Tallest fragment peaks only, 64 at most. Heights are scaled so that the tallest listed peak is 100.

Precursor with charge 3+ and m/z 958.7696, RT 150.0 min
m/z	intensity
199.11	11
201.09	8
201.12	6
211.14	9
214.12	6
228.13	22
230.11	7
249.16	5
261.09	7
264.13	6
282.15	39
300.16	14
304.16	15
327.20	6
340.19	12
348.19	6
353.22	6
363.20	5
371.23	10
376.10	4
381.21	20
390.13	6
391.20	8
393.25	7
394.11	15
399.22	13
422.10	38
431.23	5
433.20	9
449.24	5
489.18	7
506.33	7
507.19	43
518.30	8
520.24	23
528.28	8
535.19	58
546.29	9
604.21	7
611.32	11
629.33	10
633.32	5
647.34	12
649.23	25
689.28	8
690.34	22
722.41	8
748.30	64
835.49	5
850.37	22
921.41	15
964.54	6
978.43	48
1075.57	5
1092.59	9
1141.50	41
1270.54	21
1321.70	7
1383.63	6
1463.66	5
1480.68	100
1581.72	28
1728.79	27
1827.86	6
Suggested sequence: C(pyrocam)DYINVPTTVFTPLEYGAC(cam)GLSEER [fair, 70%]
Observed mass: 2873.287 Da
Assignments: y2 = 304.16, y3 = 433.20, y4 = 520.24, y5 = 633.32, y6 = 690.34, y7 = 850.37, y8 = 921.41, y9 = 978.43, y10 = 1141.50, y11 = 1270.54, y12 = 1383.63, y13 = 1480.68, y14 = 1581.72, y15 = 1728.79, y16 = 1827.86, b3 = 422.10, b4 = 535.19, b5 = 649.23, b6 = 748.30, a3 = 394.11, a4 = 507.19, internal PT = 199.11, internal TV = 201.12, internal PL = 211.14, internal NV = 214.12, internal IN = 228.13, internal PTT-H2O = 282.15, internal PTT = 300.16, internal INV = 327.20, internal PLE = 340.19, internal TVF = 348.19, internal YIN = 391.20, internal VPTT = 399.22, internal TTVF = 449.24, internal PTTVF = 546.29, internal PTTVFT = 647.34

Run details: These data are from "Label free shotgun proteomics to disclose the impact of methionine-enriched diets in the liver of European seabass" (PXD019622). The sample comes from Dicentrarchus labrax. Protein cleavage by trypsin. Source instrument: Q Exactive.